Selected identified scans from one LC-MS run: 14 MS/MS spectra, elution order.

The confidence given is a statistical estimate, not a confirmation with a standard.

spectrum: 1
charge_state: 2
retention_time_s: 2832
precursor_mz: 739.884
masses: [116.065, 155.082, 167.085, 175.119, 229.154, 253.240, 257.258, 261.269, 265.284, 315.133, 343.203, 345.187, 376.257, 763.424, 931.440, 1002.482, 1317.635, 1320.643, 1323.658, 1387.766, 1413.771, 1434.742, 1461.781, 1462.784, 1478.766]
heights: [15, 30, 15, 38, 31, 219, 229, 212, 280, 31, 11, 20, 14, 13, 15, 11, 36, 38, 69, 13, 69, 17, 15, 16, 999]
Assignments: 175.119 y(1) +R, 931.440 y(10), 1002.482 y(11) +A, 376.257 b(1) +(+304.21)-A, 763.424 b(6), 1478.766 precursor
Rank 1: (+304.21)-ATAASGPC(+57.02)VGGAR (90%)

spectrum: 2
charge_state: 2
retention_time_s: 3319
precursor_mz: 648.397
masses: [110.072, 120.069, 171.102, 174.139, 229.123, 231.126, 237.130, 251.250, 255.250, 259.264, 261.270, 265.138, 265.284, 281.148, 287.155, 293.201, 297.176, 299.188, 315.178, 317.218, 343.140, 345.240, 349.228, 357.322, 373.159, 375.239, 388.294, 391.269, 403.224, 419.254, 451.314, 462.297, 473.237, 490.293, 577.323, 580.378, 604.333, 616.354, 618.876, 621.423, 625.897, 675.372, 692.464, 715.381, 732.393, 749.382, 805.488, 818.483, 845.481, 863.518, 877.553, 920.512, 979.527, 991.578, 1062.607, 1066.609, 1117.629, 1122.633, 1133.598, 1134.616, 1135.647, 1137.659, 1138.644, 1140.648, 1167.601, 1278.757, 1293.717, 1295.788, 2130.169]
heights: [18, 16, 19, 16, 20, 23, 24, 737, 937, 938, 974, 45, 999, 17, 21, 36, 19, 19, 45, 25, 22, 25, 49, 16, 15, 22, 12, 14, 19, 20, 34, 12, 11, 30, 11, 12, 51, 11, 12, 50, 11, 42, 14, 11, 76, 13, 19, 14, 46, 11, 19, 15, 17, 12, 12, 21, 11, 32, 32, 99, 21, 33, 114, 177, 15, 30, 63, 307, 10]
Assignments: 451.314 y(1) +K(+304.21), 621.423 y(3) +GI, 692.464 y(4) +A, 877.553 y(6) +AN, 419.254 b(1) +(+304.21)-N, 490.293 b(2) +A, 604.333 b(3) +N, 675.372 b(4) +A, 732.393 b(5) +G, 845.481 b(6) +I, 715.381 b(5)-NH3, 391.269 a(1), 462.297 a(2), 1295.788 precursor
Rank 1: (+304.21)-NANAGIK(+304.21) (90%)

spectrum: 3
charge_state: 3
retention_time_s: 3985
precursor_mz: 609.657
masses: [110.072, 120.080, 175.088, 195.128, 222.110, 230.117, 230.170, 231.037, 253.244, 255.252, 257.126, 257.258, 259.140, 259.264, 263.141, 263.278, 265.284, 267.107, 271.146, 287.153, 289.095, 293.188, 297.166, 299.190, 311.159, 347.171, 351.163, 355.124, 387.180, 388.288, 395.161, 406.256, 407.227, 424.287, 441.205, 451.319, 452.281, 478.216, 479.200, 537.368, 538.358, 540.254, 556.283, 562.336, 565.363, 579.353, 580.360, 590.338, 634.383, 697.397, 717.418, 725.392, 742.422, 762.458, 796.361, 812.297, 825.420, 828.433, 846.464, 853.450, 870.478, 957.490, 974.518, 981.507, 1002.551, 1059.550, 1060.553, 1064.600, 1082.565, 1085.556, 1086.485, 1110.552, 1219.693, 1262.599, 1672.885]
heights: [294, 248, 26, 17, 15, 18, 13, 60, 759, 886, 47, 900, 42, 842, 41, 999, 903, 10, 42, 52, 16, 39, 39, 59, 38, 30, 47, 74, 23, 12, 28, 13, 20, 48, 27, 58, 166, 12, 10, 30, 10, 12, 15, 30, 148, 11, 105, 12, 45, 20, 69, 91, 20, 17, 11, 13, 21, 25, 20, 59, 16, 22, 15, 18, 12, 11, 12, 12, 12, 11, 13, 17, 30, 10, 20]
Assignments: 451.319 y(1) +K(+304.21), 580.360 y(2) +E, 717.418 y(3) +H, 846.464 y(4) +E, 974.518 y(5) +Q, 1262.599 y(7) +C(+57.02)Q, 452.281 b(1) +(+304.21)-F, 565.363 b(2) +I, 725.392 b(3) +C(+57.02), 853.450 b(4) +Q, 981.507 b(5) +Q, 1110.552 b(6) +E, 957.490 y(5)-NH3, 1085.556 y(6)-NH3, 424.287 a(1), 537.368 a(2), 697.397 a(3), 110.072 immonium H, 120.080 immonium F
Rank 1: (+304.21)-FIC(+57.02)QQEHEK(+304.21) (90%)

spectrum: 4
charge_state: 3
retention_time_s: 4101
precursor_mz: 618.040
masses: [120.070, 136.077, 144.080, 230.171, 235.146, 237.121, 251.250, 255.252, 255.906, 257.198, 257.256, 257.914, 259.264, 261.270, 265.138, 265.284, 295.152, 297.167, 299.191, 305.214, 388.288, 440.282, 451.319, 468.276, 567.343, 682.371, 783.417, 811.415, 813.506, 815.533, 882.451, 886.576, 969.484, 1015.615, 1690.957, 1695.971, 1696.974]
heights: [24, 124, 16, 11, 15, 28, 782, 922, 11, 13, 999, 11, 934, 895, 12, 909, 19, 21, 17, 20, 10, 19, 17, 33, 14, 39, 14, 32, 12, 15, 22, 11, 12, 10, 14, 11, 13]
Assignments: 451.319 y(1) +K(+304.21), 468.276 b(1) +(+304.21)-Y, 567.343 b(2) +V, 682.371 b(3) +D, 811.415 b(4) +E, 882.451 b(5) +A, 969.484 b(6) +S, 440.282 a(1), 783.417 a(4), 136.077 immonium Y, 305.214 tag ion
Rank 1: (+304.21)-YVDEASK(+304.21)K(+304.21) (90%)

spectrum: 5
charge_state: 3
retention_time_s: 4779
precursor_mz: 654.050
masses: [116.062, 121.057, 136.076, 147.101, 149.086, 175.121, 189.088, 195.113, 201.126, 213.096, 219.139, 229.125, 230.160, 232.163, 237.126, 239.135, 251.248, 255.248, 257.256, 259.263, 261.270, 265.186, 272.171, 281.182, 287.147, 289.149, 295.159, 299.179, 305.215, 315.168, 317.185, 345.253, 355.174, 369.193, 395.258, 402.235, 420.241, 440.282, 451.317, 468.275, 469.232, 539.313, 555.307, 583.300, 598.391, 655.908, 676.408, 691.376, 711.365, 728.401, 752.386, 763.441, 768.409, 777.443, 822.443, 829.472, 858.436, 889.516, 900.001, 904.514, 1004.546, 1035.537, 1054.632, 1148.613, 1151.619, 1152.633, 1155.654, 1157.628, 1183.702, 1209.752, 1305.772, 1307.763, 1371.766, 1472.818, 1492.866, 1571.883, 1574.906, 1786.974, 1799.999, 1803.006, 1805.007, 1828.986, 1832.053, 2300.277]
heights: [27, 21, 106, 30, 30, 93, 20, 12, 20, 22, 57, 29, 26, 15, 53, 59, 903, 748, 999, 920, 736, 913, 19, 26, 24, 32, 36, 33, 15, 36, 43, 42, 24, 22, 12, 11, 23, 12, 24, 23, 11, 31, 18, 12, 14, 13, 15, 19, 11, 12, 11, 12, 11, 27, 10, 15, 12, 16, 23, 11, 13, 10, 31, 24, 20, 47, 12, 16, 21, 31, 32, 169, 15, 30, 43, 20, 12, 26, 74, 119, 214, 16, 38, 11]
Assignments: 175.121 y(1) +R, 676.408 y(6), 777.443 y(7) +T, 1209.752 y(8) +K(+304.21), 1492.866 y(11) +APD, 468.275 b(1) +(+304.21)-Y, 539.313 b(2) +A, 1183.702 b(5) +PDK(+304.21), 1371.766 b(7) +TS, 1472.818 b(8) +T, 1571.883 b(9) +V, 1307.763 y(9)-NH3, 728.401 b(8)-NH3(2+), 440.282 a(1), 136.076 immonium Y, 305.215 tag ion
Rank 1: (+304.21)-YAPDK(+304.21)TSTVLTR (90%)

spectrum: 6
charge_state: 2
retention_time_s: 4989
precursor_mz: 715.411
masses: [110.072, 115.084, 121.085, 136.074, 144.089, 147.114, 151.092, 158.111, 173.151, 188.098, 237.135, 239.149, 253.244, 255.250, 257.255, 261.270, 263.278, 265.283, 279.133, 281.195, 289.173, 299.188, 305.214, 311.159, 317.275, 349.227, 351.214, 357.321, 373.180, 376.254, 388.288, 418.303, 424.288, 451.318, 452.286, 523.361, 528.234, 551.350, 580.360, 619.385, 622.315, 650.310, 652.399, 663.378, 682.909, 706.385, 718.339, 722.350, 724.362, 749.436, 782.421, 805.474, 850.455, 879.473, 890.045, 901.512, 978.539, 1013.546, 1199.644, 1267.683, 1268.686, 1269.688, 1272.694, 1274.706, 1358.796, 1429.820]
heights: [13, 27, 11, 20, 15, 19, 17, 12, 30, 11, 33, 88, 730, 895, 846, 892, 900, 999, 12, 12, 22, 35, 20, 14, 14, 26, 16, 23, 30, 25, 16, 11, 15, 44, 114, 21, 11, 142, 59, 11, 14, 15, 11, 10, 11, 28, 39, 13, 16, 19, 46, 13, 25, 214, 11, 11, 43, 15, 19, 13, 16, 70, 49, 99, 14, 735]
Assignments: 451.318 y(1) +K(+304.21), 580.360 y(2) +E, 782.421 y(4) +SD, 879.473 y(5) +P, 978.539 y(6) +V, 452.286 b(1) +(+304.21)-F, 551.350 b(2) +V, 850.455 b(5) +PSD, 424.288 a(1), 1429.820 precursor, 305.214 tag ion
Rank 1: (+304.21)-FVPSDEK(+304.21) (90%)

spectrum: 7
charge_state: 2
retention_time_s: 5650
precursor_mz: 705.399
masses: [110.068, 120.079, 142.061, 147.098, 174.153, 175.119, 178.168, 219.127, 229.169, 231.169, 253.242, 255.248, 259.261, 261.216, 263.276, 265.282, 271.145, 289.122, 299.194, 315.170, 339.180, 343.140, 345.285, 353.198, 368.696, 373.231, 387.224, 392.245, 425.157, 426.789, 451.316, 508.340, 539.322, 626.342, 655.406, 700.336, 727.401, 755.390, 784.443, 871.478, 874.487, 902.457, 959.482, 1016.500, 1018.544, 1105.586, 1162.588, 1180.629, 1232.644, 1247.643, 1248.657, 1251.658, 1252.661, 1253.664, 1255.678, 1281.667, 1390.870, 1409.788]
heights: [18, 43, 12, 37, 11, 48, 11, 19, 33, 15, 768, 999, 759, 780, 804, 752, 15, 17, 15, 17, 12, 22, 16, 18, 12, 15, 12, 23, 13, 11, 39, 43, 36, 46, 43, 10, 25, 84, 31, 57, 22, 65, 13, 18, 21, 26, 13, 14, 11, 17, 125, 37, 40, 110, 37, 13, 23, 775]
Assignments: 451.316 y(1) +K(+304.21), 508.340 y(2) +G, 655.406 y(3) +F, 784.443 y(4) +E, 871.478 y(5) +S, 1018.544 y(6) +F, 392.245 b(1) +(+304.21)-S, 539.322 b(2) +F, 626.342 b(3) +S, 755.390 b(4) +E, 902.457 b(5) +F, 959.482 b(6) +G, 1409.788 precursor, 120.079 immonium F
Rank 1: (+304.21)-SFSEFGK(+304.21) (90%)

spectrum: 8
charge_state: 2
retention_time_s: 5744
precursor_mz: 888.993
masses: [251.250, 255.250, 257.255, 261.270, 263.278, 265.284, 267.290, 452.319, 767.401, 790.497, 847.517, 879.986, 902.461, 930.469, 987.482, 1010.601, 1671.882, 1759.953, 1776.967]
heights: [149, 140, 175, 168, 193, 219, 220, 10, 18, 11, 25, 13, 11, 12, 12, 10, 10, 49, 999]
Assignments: 790.497 y(4), 847.517 y(5) +G, 767.401 b(4), 930.469 b(5) +Y, 987.482 b(6) +G, 879.986 precursor-H2O(2+), 1776.967 precursor
Rank 1: (+304.21)-NNSFYGPEIK(+304.21) (90%)

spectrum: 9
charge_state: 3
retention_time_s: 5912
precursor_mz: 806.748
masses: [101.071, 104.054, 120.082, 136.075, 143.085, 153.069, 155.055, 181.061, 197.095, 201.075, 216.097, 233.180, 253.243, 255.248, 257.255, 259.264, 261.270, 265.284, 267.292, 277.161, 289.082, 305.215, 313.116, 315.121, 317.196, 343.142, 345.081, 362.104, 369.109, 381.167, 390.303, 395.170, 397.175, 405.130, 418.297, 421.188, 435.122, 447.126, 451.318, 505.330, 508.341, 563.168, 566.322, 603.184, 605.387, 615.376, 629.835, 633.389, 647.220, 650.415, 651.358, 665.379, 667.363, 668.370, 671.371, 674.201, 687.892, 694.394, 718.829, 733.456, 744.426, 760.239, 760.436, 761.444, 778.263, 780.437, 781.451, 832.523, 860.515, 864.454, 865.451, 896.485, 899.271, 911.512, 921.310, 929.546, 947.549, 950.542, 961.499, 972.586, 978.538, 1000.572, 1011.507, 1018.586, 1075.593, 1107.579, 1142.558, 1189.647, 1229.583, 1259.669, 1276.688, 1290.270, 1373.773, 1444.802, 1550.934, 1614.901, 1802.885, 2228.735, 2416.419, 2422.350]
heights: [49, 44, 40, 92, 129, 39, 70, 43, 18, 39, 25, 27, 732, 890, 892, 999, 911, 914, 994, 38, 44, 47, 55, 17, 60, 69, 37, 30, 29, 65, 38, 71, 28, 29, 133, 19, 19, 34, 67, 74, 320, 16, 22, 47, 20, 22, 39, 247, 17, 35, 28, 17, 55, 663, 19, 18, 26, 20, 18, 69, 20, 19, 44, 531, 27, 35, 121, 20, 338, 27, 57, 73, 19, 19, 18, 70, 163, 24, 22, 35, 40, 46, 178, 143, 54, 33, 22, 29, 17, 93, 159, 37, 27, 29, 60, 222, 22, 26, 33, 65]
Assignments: 451.318 y(1) +K(+304.21), 508.341 y(2) +G, 668.370 y(3) +C(+57.02), 781.451 y(4) +I, 896.485 y(5) +D, 1011.507 y(6) +D, 1142.558 y(7) +M, 1229.583 y(8) +S, 418.297 b(1) +(+304.21)-I, 505.330 b(2) +S, 633.389 b(3) +Q, 761.444 b(4) +Q, 860.515 b(5) +V, 947.549 b(6) +S, 1018.586 b(7) +A, 1075.593 b(8) +G, 1189.647 b(9) +N, 1276.688 b(10) +S, 615.376 b(3)-H2O, 744.426 b(4)-NH3, 929.546 b(6)-H2O, 1000.572 b(7)-H2O, 1259.669 b(10)-NH3, 390.303 a(1), 605.387 a(3), 733.456 a(4), 832.523 a(5), 216.097 int(SAG), 362.104 int(MDD), 101.071 immonium Q, 104.054 immonium M, 305.215 tag ion
Rank 1: (+304.21)-ISQQVSAGNSMDDIC(+57.02)GK(+304.21) (99%)

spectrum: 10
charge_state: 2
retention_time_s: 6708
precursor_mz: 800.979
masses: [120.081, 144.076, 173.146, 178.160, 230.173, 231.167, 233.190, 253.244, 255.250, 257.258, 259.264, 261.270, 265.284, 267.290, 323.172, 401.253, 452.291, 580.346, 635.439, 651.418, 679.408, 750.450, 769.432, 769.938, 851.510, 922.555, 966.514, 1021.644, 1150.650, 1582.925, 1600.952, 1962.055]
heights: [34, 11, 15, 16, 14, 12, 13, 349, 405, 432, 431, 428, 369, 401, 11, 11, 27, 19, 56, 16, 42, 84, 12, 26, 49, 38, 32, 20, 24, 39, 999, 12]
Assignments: 635.439 y(3) +ALK(+304.21), 922.555 y(6) +ATD, 452.291 b(1) +(+304.21)-F, 580.346 b(2) +Q, 679.408 b(3) +V, 750.450 b(4) +A, 851.510 b(5) +T, 966.514 b(6) +D, 1150.650 b(8) +AL, 651.418 a(3), 1600.952 precursor, 120.081 immonium F
Rank 1: (+304.21)-FQVATDALK(+304.21) (90%)

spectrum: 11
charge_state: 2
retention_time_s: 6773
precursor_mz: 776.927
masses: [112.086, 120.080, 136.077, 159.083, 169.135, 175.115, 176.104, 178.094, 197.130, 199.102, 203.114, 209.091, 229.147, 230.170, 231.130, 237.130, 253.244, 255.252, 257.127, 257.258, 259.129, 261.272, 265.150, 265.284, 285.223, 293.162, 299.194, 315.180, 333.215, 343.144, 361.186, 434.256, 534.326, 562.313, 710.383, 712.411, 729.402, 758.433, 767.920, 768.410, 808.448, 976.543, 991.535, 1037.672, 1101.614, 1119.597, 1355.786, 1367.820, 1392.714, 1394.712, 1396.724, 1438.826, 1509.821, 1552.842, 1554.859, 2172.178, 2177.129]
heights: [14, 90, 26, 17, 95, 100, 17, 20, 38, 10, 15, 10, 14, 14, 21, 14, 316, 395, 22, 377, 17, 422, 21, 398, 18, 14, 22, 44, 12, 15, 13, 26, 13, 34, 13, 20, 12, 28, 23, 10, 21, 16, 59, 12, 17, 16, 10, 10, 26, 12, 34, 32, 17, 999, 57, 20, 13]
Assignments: 991.535 y(9), 1119.597 y(10) +Q, 434.256 b(1) +(+304.21)-E, 562.313 b(2) +Q, 758.433 b(4) +PV, 976.543 b(6) +FA, 767.920 precursor-H2O(2+), 768.410 precursor-NH3(2+), 1552.842 precursor, 112.086 immonium R-NH3, 120.080 immonium F
Rank 1: (+304.21)-EQPVFAMTGLR (90%)

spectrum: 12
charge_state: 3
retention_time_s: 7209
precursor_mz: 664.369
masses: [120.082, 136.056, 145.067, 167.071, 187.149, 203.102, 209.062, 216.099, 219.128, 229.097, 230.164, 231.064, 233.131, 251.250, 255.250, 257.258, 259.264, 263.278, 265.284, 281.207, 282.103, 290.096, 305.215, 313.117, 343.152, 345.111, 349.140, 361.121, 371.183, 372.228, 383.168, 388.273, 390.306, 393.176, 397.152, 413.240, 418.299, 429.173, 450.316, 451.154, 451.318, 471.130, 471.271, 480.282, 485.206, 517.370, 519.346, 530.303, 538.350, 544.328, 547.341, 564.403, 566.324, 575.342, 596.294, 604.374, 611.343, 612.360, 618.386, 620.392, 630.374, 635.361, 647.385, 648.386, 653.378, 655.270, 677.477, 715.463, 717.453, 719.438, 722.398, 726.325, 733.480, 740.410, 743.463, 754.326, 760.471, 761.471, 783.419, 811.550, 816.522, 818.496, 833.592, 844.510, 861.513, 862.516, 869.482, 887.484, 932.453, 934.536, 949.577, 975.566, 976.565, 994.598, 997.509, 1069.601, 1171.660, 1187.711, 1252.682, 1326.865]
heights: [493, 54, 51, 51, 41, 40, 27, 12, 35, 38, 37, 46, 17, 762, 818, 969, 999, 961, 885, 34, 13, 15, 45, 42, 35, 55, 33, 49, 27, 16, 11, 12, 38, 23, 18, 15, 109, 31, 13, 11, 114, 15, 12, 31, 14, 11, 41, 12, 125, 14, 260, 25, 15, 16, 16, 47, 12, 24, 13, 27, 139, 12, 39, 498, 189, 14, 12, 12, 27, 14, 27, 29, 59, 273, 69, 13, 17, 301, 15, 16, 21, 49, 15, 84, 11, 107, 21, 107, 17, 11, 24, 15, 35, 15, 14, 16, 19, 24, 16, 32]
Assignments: 451.318 y(1) +K(+304.21), 538.350 y(2) +S, 653.378 y(3) +D, 740.410 y(4) +S, 887.484 y(5) +F, 418.299 b(1) +(+304.21)-L, 547.341 b(2) +E, 648.386 b(3) +T, 761.471 b(4) +L, 862.516 b(5) +T, 976.565 b(6) +N, 635.361 y(3)-H2O, 722.398 y(4)-H2O, 869.482 y(5)-H2O, 997.509 y(6)-H2O, 630.374 b(3)-H2O, 743.463 b(4)-H2O, 844.510 b(5)-H2O, 390.306 a(1), 519.346 a(2), 620.392 a(3), 733.480 a(4), 290.096 int(SDS), 120.082 immonium F, 305.215 tag ion
Rank 1: (+304.21)-LETLTNQFSDSK(+304.21) (99%)

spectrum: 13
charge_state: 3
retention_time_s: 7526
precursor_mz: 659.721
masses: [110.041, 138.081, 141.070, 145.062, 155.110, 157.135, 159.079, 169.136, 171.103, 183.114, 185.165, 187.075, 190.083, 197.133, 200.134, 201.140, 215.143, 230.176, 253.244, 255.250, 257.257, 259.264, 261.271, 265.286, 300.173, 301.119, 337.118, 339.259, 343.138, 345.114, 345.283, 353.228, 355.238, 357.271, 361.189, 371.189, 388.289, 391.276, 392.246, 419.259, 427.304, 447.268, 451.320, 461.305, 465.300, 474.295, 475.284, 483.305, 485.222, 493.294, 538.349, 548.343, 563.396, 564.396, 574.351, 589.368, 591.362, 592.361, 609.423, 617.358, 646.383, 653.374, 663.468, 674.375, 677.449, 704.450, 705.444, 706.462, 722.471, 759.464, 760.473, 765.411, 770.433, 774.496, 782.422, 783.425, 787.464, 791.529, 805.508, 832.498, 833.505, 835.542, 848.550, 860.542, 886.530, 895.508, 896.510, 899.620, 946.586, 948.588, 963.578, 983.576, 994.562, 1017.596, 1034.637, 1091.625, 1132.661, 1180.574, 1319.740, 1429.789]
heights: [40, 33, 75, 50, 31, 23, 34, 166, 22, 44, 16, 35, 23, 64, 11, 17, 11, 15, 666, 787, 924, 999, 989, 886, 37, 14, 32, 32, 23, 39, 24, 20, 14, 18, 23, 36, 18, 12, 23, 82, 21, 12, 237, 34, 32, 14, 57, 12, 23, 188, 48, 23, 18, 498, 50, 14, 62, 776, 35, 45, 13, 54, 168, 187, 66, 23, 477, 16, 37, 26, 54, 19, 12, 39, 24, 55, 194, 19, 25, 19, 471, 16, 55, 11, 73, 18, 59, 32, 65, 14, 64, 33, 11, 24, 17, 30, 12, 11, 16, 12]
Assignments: 451.320 y(1) +K(+304.21), 538.349 y(2) +S, 653.374 y(3) +D, 782.422 y(4) +E, 895.508 y(5) +L, 994.562 y(6) +V, 1091.625 y(7) +P, 419.259 b(1) +(+304.21)-N, 617.358 b(3) +PT, 674.375 b(4) +G, 787.464 b(5) +L, 886.530 b(6) +V, 983.576 b(7) +P, 770.433 b(5)-NH3, 589.368 a(3), 646.383 a(4), 759.464 a(5)
Rank 1: (+304.21)-NPTGLVPVLEDSK(+304.21) (90%)

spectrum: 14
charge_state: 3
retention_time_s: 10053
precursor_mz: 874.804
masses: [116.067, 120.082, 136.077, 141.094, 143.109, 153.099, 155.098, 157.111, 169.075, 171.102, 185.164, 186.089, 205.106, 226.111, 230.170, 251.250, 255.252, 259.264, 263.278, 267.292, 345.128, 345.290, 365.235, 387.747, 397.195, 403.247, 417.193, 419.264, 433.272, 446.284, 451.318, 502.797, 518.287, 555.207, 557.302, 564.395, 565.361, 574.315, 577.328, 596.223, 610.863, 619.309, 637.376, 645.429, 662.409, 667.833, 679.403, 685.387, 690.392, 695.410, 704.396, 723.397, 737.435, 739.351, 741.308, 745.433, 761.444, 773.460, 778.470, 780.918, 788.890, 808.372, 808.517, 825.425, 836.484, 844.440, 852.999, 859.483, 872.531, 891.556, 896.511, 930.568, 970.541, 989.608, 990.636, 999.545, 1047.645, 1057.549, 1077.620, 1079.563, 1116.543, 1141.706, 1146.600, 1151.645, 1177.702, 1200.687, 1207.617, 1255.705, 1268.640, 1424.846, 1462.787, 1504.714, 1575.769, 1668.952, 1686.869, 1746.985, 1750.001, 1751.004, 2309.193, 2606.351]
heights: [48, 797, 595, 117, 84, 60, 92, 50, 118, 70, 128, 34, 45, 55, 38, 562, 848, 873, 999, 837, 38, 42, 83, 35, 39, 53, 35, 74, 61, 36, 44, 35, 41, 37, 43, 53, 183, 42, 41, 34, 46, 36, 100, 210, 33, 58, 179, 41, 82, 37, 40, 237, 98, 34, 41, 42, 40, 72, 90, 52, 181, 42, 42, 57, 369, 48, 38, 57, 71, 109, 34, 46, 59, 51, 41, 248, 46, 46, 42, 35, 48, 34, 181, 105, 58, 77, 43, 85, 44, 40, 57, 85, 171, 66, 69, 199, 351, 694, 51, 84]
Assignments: 451.318 y(1) +K(+304.21), 565.361 y(2) +N, 679.403 y(3) +N, 778.470 y(4) +V, 891.556 y(5) +I, 446.284 y(5)(2+), 1047.645 y(7) +GV, 723.397 b(4), 836.484 b(5) +L, 999.545 b(6) +Y, 1146.600 b(7) +F, 1504.714 b(10) +EDN, 1575.769 b(11) +A, 761.444 y(4)-NH3, 555.207 int(YFED), 120.082 immonium F, 136.077 immonium Y
Rank 1: (+304.21)-DGVFLYFEDNAGVIVNNK(+304.21) (99%)

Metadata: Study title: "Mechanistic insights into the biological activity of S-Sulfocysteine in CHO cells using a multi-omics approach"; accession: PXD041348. Sampled organism(s): Cricetulus griseus. The enzyme used for digestion was trypsin. Instrument = timsTOF Pro.